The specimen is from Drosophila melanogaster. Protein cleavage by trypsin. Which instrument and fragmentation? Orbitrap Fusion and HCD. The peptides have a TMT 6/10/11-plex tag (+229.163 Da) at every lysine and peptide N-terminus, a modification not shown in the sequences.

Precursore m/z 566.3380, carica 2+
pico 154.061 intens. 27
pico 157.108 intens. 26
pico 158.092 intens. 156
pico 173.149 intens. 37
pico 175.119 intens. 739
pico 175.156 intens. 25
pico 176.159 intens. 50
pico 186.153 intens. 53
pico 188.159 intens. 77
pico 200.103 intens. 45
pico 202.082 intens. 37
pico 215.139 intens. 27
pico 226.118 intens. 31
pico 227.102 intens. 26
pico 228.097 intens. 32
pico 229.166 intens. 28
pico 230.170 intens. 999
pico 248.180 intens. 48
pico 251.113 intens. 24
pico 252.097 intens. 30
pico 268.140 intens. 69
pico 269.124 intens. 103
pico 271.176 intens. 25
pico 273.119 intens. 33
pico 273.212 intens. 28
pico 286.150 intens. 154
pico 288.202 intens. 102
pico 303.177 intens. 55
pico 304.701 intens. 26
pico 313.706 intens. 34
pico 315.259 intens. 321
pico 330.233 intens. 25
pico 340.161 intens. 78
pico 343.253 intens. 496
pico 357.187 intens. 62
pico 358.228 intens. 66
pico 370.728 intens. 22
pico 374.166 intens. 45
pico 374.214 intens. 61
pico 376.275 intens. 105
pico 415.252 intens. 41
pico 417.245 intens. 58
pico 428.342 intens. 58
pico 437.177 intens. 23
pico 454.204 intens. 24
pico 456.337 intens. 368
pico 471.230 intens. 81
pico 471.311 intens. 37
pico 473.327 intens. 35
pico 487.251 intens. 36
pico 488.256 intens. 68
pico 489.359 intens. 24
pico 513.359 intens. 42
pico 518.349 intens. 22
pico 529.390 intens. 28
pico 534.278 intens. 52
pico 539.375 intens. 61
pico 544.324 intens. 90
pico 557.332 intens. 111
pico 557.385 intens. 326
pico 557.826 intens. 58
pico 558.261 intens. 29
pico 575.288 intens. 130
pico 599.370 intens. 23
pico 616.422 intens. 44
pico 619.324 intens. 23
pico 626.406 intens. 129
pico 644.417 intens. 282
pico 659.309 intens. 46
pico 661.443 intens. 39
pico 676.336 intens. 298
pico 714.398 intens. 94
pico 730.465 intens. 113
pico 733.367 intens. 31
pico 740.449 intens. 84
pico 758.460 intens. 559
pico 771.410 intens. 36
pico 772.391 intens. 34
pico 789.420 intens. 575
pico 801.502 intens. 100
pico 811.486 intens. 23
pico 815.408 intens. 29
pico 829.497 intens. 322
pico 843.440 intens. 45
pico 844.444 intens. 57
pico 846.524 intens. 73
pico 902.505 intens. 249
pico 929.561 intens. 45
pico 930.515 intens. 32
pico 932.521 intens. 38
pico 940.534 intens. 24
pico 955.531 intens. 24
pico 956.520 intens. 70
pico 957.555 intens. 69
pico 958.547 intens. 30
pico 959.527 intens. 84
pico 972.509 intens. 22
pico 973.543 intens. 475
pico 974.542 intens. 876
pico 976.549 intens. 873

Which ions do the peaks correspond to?
* 175.119 = y1
* 303.177 = y2
* 374.214 = y3
* 488.256 = y4
* 575.288 = y5
* 676.336 = y6
* 789.420 = y7
* 343.253 = b1
* 456.337 = b2
* 557.385 = b3
* 644.417 = b4
* 758.460 = b5
* 829.497 = b6
* 957.555 = b7
* 157.108 = y1-H2O
* 158.092 = y1-NH3
* 286.150 = y2-NH3
* 357.187 = y3-NH3
* 471.230 = y4-NH3
* 558.261 = y5-NH3
* 659.309 = y6-NH3
* 771.410 = y7-H2O
* 772.391 = y7-NH3
* 539.375 = b3-H2O
* 626.406 = b4-H2O
* 740.449 = b5-H2O
* 811.486 = b6-H2O
* 940.534 = b7-NH3
* 315.259 = a1
* 428.342 = a2
* 529.390 = a3
* 616.422 = a4
* 730.465 = a5
* 801.502 = a6
* 929.561 = a7
* 557.332 = precursor-H2O++
* 557.826 = precursor-NH3++
* 200.103 = internal AQ
* 202.082 = internal SN
* 215.139 = internal LT
* 273.119 = internal SNA
* 374.166 = internal TSNA
* 230.170 = cleaved tag

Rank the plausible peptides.
* LLTSNAQR (confidence 99%)

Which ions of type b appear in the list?
b1, b2, b3, b4, b5, b6 and b7.

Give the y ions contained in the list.
y1, y2, y3, y4, y5, y6 and y7.